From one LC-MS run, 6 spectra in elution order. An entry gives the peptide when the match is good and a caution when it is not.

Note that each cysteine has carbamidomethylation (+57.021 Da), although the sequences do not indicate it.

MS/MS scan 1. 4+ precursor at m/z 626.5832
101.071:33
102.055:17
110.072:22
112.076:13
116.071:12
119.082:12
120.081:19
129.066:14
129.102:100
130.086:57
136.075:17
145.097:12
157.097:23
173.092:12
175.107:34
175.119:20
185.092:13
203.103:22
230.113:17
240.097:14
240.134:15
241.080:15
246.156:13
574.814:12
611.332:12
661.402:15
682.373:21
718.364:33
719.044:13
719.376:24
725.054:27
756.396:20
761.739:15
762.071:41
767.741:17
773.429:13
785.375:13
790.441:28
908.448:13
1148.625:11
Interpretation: TTQEEQLRQQITEKEEKTRK - highly likely
Formula: C103H179N33O39; Calculated mass: 2502.3038 Da; Mass error: -0.0 ppm
Marked peaks:
m/z 101.071: immonium Q
m/z 102.055: immonium E
m/z 129.102: y1-H2O
m/z 130.086: y1-NH3
m/z 175.107: a2
m/z 185.092: b2-H2O
m/z 203.103: b2
m/z 574.814: y9(2+)
m/z 661.402: y5
m/z 725.054: y17(3+)
m/z 767.741: y18(3+)
m/z 790.441: y6
m/z 1148.625: y9

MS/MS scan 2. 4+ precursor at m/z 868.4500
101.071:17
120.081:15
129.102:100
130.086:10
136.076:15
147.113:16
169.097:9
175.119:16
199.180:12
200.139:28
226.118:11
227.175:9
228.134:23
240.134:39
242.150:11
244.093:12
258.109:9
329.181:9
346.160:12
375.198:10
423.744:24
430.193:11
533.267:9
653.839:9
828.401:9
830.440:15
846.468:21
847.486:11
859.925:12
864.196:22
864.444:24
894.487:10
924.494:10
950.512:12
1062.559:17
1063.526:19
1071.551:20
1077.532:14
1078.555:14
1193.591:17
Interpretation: EKAENEKIQNEQLEKLQEQVTDLRSQNTK - about even
Marked peaks:
m/z 101.071: immonium Q
m/z 129.102: y1-H2O
m/z 130.086: y1-NH3
m/z 147.113: y1
m/z 240.134: b2-H2O
m/z 329.181: b3
m/z 423.744: y7(2+)
m/z 830.440: y14(2+)
m/z 846.468: y7
m/z 864.196: precursor-NH3(4+)
m/z 864.444: precursor-NH3(4+) iso1
m/z 894.487: y15(2+)
m/z 924.494: b8-H2O
m/z 1062.559: y9

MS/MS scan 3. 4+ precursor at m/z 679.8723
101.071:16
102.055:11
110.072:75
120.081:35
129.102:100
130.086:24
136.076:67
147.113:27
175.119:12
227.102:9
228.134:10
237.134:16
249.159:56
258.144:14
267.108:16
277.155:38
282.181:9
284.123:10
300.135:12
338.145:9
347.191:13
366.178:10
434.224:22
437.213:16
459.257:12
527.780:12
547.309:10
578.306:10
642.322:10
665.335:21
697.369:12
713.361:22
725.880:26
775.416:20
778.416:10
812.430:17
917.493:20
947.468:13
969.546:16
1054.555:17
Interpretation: LYVHEAVKAGVVGPELHEQLLSAEK - almost certain
Formula: C123H198N32O37; Calculated mass: 2715.4596 Da; Mass error: +0.2 ppm
Marked peaks:
m/z 101.071: immonium Q
m/z 102.055: immonium E
m/z 110.072: immonium H
m/z 129.102: y1-H2O
m/z 130.086: y1-NH3
m/z 136.076: immonium Y
m/z 147.113: y1
m/z 227.102: PE internal
m/z 228.134: AGV internal
m/z 237.134: VH internal
m/z 249.159: a2
m/z 258.144: y2-H2O
m/z 267.108: HE internal
m/z 277.155: b2
m/z 284.123: GPE internal
m/z 338.145: HEA internal
m/z 347.191: y3
m/z 366.178: VHE internal
m/z 434.224: y4
m/z 437.213: VHEA internal
m/z 527.780: y9(2+)
m/z 547.309: y5
m/z 642.322: b5
m/z 697.369: y12(2+)
m/z 713.361: b6
m/z 725.880: y13(2+)
m/z 775.416: b15(2+)
m/z 812.430: b7
m/z 917.493: y8
m/z 1054.555: y9

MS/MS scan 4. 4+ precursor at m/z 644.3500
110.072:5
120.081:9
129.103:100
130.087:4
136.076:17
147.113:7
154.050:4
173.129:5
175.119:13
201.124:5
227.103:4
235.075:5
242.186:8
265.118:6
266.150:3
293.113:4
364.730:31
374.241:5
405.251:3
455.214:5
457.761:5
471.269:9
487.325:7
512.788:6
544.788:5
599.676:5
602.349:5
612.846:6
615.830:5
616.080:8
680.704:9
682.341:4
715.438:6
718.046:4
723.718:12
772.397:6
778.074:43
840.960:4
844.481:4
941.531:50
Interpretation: LKYENEVALRQSVEADINGLRR picked at isotope +1 - more likely than not
Marked peaks:
m/z 136.076: immonium Y
m/z 175.119: y1
m/z 242.186: b2
m/z 364.730: y6(2+)
m/z 405.251: b3
m/z 457.761: y8(2+)
m/z 471.269: RQSV internal
m/z 599.676: y16(3+)
m/z 615.830: y21(4+)
m/z 616.080: y21(4+) iso1
m/z 680.704: y18(3+)
m/z 723.718: y19(3+)
m/z 778.074: y20(3+)
m/z 840.960: y15-NH3(2+)

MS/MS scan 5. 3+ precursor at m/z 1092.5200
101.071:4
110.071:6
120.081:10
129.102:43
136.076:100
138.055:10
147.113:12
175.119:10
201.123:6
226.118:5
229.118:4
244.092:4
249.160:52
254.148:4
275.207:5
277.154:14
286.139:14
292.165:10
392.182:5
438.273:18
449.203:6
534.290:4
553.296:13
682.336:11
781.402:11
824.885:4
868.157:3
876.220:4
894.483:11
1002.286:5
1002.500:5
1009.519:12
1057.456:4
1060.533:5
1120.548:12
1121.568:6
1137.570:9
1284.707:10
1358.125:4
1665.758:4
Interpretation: YLDGLTAERTSQNSELN[+0.9840]NMQDLVEDYKK - less likely; else YLDGLTAERTSQNSELNN[+0.9840]MQDLVEDYKK - less likely; else YLDGLTAERTSQNSELNNMQDLVEDYKK picked at isotope +1 - less likely; else YLDGLTAERTSQN[+0.9840]SELNNMQDLVEDYKK - less likely
Marked peaks, taking the likeliest candidate:
m/z 101.071: immonium Q
m/z 129.102: y1-H2O
m/z 136.076: immonium Y
m/z 147.113: y1
m/z 201.123: LD-CO internal
m/z 229.118: LD internal
m/z 244.092: QD internal
m/z 249.160: a2
m/z 275.207: y2
m/z 277.154: b2
m/z 286.139: LDG internal
m/z 292.165: YK internal
m/z 392.182: b3
m/z 438.273: y3
m/z 449.203: b4
m/z 553.296: y4
m/z 682.336: y5
m/z 781.402: y6
m/z 824.885: b15-NH3(2+)
m/z 894.483: y7
m/z 1002.500: b9-NH3
m/z 1009.519: y8
m/z 1120.548: b10
m/z 1137.570: y9
m/z 1665.758: b15

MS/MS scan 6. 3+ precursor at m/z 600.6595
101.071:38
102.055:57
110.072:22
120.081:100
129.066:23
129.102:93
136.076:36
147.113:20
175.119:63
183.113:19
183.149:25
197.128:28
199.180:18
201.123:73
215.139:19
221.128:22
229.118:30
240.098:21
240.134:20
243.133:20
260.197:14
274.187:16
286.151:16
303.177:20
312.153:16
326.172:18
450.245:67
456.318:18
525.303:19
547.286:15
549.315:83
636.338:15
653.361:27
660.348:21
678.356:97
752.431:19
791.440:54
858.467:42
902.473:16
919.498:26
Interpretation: [-17.0265]-QKLTAQVEQLEVFQR - almost certain
Formula: C80H130N22O25; Calculated mass: 1798.9577 Da; Mass error: -0.6 ppm
Marked peaks:
m/z 101.071: immonium Q
m/z 102.055: immonium E
m/z 120.081: immonium F
m/z 175.119: y1
m/z 197.128: LT-H2O internal
m/z 201.123: VE-CO internal
m/z 215.139: LT internal
m/z 229.118: VE internal
m/z 240.134: b2
m/z 243.133: LE internal
m/z 286.151: y2-NH3
m/z 303.177: y2
m/z 450.245: y3
m/z 525.303: b5
m/z 549.315: y4
m/z 636.338: b6-NH3
m/z 653.361: b6
m/z 660.348: y5-H2O
m/z 678.356: y5
m/z 752.431: b7
m/z 791.440: y6
m/z 902.473: y7-NH3
m/z 919.498: y7

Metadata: Source organism: Homo sapiens. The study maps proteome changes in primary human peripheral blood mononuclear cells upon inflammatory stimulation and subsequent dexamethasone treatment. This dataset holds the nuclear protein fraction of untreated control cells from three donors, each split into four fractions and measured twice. Sample details: material: peripheral blood mononuclear cells; treatment: untreated control; extract: nuclear proteins; method: Q Exactive LC-MS/MS. enzyme=trypsin. The spectra were recorded with HCD fragmentation.